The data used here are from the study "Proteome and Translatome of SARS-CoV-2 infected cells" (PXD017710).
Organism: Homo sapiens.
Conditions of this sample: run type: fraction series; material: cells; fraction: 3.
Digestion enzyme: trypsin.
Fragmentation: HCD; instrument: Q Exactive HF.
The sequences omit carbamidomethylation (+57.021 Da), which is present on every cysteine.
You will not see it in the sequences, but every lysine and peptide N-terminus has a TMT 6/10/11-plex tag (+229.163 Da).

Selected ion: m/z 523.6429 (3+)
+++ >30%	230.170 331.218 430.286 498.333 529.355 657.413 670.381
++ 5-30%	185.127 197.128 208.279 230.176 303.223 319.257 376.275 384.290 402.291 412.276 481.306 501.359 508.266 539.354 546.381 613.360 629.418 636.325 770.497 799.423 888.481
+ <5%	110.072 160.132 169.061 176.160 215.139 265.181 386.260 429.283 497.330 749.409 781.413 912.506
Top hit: FAFGFLQQLLR
Conf.: 55%
Alternatives: n/a
Identified fragments: 265.181 [y4++] | 529.355 [y4] | 657.413 [y5] | 770.497 [y6] | 781.413 [b5-H2O] | 799.423 [b5] | 912.506 [b6]